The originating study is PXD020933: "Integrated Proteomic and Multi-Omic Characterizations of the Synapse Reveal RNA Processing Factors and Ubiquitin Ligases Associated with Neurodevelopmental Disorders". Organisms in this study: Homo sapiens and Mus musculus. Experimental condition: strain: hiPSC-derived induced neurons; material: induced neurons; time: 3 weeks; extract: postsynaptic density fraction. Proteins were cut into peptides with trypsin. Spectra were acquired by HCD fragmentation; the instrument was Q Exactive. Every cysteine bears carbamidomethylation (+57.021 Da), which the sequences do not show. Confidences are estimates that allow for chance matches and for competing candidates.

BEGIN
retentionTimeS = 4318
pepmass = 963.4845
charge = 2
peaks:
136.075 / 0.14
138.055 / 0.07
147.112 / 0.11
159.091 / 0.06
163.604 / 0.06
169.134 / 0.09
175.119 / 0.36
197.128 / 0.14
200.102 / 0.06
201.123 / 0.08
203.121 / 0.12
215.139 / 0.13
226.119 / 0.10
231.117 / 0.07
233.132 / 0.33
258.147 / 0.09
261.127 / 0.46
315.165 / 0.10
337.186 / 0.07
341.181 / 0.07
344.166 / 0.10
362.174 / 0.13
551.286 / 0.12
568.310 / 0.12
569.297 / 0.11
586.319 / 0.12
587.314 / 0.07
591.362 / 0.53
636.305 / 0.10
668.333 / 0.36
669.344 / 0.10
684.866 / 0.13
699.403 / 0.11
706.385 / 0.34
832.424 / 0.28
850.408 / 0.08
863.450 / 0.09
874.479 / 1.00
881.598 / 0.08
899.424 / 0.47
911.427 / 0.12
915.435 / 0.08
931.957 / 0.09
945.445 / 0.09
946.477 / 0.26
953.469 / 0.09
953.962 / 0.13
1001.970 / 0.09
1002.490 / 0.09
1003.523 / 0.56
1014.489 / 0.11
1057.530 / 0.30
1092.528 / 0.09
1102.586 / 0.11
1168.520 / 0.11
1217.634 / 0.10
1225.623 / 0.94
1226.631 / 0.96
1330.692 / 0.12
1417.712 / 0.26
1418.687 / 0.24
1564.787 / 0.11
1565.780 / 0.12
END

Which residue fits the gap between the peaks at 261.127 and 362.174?
It works out to 101.047, which fits threonine (T) (residue mass 101.048).

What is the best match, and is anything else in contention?
M[+15.9949]LTFSNNVEPAN[+0.9840]GFLVR
Conf.: 90%

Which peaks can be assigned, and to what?
m/z 874.479: y8+
m/z 1003.523: y9+
m/z 591.362: y5+
m/z 261.127: b2+
m/z 175.119: y1+
m/z 706.385: y6+
m/z 233.132: a2+
m/z 1417.712: y13+
m/z 197.128: b2-CH4SO+
m/z 362.174: b3+
m/z 1565.780: y14+ isotope
m/z 1330.692: y12+
m/z 1564.787: y14+
m/z 1102.586: y10+
m/z 344.166: b3-H2O+